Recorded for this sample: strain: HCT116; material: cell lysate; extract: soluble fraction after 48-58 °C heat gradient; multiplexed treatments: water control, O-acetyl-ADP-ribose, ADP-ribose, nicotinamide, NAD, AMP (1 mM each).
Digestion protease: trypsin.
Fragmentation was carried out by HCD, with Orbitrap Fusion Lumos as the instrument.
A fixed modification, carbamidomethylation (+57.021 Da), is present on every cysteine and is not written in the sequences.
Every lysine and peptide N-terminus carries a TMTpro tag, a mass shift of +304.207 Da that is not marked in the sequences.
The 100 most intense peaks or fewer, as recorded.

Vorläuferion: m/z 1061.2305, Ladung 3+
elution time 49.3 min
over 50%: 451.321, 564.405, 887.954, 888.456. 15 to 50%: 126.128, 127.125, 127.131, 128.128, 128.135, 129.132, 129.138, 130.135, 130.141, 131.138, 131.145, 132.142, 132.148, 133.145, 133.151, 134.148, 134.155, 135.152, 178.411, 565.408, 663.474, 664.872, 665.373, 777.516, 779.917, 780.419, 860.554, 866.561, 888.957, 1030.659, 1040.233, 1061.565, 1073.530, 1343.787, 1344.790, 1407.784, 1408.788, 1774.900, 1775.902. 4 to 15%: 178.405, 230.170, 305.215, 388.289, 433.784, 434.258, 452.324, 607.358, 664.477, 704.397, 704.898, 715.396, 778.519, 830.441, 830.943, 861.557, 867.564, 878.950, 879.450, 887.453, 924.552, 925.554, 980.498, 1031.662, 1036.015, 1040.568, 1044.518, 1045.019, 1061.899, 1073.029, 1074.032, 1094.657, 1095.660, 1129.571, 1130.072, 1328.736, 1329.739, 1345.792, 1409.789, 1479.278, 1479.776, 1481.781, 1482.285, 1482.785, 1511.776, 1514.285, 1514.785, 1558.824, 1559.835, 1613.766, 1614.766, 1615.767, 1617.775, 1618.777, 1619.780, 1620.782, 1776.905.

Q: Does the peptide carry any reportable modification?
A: The answer is yes: oxidation on M16.

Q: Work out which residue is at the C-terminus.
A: Lysine, i.e. K.

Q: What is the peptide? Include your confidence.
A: EKPSYDTETDPSEGLM[+15.9949]NVLK
ID confidence: secure, 99%
Runners-up: none in contention

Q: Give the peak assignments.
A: 887.954 is b10++, 888.456 is b10++ isotope, 564.405 is y2, 451.321 is y1, 664.872 is b6++, 1775.902 is b10 isotope, 1774.900 is b10, 777.516 is y4, 1343.787 is y10-CH4SO, 133.145 is tag reporter, 888.957 is b10++ 2nd isotope, 133.151 is tag reporter, 132.148 is tag reporter, 130.135 is tag reporter, 129.132 is tag reporter, 866.561 is b2, 131.138 is tag reporter, 128.135 is tag reporter, 132.142 is tag reporter, 1407.784 is y10, 134.148 is tag reporter, 131.145 is tag reporter, 127.131 is tag reporter, 665.373 is b6++ isotope, 128.128 is tag reporter, 129.138 is tag reporter, 126.128 is tag reporter, 127.125 is tag reporter, 134.155 is tag reporter, 130.141 is tag reporter, 1408.788 is y10 isotope, 860.554 is y5-CH4SO, 779.917 is b8++, 1344.790 is y10-CH4SO isotope, 135.152 is tag reporter, 663.474 is y3, 1073.530 is b14++ isotope, 565.408 is y2 isotope, 780.419 is b8++ isotope, 1030.659 is y7-CH4SO, 1073.029 is b14++, 1328.736 is b6, 924.552 is y5, 1045.019 is b13++ isotope, 1094.657 is y7, 434.258 is b1, 1130.072 is b15++ isotope, 878.950 is b10-H2O++, 704.397 is y10++, 433.784 is b2++, 830.441 is b9++, 879.450 is b10-H2O++ isotope, 305.215 is intact tag, 778.519 is y4 isotope, 830.943 is b9++ isotope, 1559.835 is b8 isotope, 704.898 is y10++ isotope, 861.557 is y5-CH4SO isotope, 1558.824 is b8, 452.324 is y1 isotope, 1095.660 is y7 isotope, 1129.571 is b15++, 1329.739 is b6 isotope, 1776.905 is b10 2nd isotope, 1031.662 is y7-CH4SO isotope, 867.564 is b2 isotope, 1044.518 is b13++, 715.396 is b7++, 1036.015 is b13-NH3++, 1345.792 is y10-CH4SO 2nd isotope, 664.477 is y3 isotope, 1409.789 is y10 2nd isotope, 925.554 is y5 isotope, 1074.032 is b14++ 2nd isotope, 607.358 is b5++

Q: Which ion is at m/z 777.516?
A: The ion y4 accounts for m/z 777.516: the last 4 residues (NVLK), charge 1+.